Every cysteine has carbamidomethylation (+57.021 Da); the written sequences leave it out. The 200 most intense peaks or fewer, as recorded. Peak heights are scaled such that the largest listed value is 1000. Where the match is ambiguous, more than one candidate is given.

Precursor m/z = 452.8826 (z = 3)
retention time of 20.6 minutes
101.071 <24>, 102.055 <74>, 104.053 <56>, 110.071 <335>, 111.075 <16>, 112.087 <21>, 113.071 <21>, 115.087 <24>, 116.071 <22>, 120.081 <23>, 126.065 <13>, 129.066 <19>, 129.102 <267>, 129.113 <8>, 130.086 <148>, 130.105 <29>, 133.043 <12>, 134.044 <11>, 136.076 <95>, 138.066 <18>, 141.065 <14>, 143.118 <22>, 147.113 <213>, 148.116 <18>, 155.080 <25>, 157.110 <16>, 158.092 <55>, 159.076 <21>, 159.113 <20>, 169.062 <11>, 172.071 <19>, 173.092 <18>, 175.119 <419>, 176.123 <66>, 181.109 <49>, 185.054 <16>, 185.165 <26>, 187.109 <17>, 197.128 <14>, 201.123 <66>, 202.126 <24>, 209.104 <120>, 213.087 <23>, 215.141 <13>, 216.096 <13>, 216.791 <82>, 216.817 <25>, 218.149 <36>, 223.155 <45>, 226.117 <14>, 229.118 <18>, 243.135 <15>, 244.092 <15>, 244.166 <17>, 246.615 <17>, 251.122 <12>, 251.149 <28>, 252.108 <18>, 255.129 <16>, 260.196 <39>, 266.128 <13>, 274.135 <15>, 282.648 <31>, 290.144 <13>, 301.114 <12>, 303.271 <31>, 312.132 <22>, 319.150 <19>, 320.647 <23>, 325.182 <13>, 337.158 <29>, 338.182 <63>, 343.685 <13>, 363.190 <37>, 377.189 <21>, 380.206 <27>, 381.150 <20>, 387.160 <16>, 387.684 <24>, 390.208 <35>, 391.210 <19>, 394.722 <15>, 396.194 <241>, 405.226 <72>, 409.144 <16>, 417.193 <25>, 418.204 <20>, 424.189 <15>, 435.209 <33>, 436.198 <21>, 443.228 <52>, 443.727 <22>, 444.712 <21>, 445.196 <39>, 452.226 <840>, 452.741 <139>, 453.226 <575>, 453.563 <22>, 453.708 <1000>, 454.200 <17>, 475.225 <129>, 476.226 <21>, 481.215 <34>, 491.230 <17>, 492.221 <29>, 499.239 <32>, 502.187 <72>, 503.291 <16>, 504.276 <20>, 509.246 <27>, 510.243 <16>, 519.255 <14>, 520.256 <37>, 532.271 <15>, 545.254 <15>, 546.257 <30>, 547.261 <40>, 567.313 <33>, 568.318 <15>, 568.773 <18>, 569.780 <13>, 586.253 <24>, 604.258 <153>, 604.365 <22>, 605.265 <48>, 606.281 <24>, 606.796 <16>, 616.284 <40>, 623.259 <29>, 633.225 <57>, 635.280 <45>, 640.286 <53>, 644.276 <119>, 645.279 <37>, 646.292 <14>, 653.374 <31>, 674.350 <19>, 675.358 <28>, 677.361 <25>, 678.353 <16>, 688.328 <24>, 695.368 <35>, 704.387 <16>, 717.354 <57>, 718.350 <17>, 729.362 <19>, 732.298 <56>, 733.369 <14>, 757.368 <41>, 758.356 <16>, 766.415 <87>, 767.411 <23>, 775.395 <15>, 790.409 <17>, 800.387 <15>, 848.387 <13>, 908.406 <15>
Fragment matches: {"175.119": "y1", "418.204": "y3", "475.225": "y4", "717.354": "y6", "848.387": "y7", "380.206": "b3", "509.246": "b4", "255.129": "b4 2+", "640.286": "b5", "320.647": "b5 2+", "377.189": "b6 2+", "157.110": "y1-H2O", "158.092": "y1-NH3", "586.253": "y5-H2O", "226.117": "b2-NH3", "113.071": "b2-H2O 2+", "492.221": "b4-NH3", "246.615": "b4-NH3 2+", "623.259": "b5-NH3", "312.132": "b5-NH3 2+", "301.114": "int EGN", "381.150": "int NHE", "102.055": "immonium E", "104.053": "immonium M", "110.071": "immonium H", "112.087": "immonium R-NH3", "129.113": "immonium R", "111.075": "immonium H M+1", "176.123": "y1 M+1", "476.226": "y4 M+1"}
Likeliest peptide: KNHEMLEGNER
How sure: 0.99
Molecular formula: C54H89N19O20S
Theoretical neutral mass: 1355.6252 Da
Matched intensity: 19%
Cleavages seen: 7 of 10
Neutral mass: 1355.626 Da
Probably mixed in: DRDDMVR/2 at m/z 453.71, with b3 387.160, y3 405.226, b4 502.187, y4 520.256, b5 633.225, y5 635.280, b6 732.298

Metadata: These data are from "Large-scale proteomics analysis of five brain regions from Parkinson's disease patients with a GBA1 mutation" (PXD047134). The sample under study is from Homo sapiens. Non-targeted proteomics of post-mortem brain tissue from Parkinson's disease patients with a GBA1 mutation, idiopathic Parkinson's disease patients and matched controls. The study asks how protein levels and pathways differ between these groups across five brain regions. The digesting enzyme was trypsin. Precursors were fragmented using HCD; instrument: Q Exactive HF.